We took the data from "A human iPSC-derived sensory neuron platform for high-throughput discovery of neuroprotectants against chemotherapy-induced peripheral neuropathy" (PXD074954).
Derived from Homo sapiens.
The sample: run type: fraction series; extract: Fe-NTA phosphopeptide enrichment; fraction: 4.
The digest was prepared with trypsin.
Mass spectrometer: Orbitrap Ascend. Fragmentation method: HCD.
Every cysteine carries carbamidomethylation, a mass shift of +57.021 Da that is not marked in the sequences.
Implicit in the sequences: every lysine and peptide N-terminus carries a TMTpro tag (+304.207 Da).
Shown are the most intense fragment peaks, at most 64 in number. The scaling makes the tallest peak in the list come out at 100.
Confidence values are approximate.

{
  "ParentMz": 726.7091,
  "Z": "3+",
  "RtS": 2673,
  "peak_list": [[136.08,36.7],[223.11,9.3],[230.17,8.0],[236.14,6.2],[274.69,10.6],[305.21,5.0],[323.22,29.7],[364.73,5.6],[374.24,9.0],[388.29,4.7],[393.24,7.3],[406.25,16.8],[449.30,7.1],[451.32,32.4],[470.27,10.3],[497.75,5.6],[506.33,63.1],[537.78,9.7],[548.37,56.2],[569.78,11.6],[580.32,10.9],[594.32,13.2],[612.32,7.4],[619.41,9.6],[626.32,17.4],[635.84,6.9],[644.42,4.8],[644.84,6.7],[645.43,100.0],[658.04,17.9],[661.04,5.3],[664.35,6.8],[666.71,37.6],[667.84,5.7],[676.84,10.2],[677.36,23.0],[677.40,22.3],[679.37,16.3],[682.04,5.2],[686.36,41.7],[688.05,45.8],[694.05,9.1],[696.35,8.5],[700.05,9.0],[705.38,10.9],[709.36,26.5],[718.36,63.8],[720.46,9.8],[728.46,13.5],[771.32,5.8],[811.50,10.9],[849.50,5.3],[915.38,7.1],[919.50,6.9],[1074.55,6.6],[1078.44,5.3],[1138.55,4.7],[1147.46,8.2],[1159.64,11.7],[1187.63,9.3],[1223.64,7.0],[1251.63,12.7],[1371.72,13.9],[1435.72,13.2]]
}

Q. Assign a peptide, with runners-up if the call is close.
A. RQEM[Oxidation]ESGITT[Phospho]PPK
Confidence: almost certain, 98%

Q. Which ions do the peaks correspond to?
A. y2(2+) at 274.69, whole tag at 305.21, y3(2+) at 323.22, y4-98(2+) at 364.73, y1 at 451.32, b5(2+) at 497.75, y2 at 548.37, b7(2+) at 569.78, b8(2+) at 626.32, y3 at 645.43, b9-18(2+) at 667.84, b9(2+) at 676.84, parent-98(3+) at 694.05, parent-64(3+) at 705.38, b10-98(2+) at 718.36, y4-98 at 728.46, b7-64 at 1074.55, b7 at 1138.55, b8-64 at 1187.63, a8 at 1223.64, b8 at 1251.63, b10-98 at 1435.72